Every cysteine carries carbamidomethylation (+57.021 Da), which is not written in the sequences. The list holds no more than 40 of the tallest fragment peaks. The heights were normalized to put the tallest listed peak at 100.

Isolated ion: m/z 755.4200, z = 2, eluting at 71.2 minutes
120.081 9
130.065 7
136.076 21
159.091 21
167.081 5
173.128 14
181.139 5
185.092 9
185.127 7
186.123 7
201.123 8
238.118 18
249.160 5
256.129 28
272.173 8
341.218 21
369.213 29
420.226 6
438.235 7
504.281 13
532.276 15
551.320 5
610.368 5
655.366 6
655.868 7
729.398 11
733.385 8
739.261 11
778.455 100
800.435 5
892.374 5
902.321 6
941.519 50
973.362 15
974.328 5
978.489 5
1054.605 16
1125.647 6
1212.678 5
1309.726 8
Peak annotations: 272.173 y2, 610.368 y6, 778.455 y8, 941.519 y9, 1054.605 y10, 1125.647 y11, 1212.678 y12, 1309.726 y13, 655.366 y13^2+, 201.123 b2, 438.235 b5-H2O, 551.320 b6-H2O, 173.128 a2, 167.081 internal PS-H2O, 185.092 internal PS, 185.127 internal AI, 238.118 internal PSA-H2O, 256.129 internal PSA, 369.213 internal IPSA, 532.276 internal PSAIY, 136.076 imm Y, 655.868 y13^2+ M+1
Sequence: SIPSAIYPAPVAAPR (99%)
Modified residues: none; Formula: C70H112N18O19; Protein match: Protein FAM168A (FAM168A, Q92567); Protein positions: 175-189; Taxon: Homo sapiens; Neutral mass: 1508.825 Da

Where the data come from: Organism of origin: Homo sapiens. Ion dissociation was performed by HCD.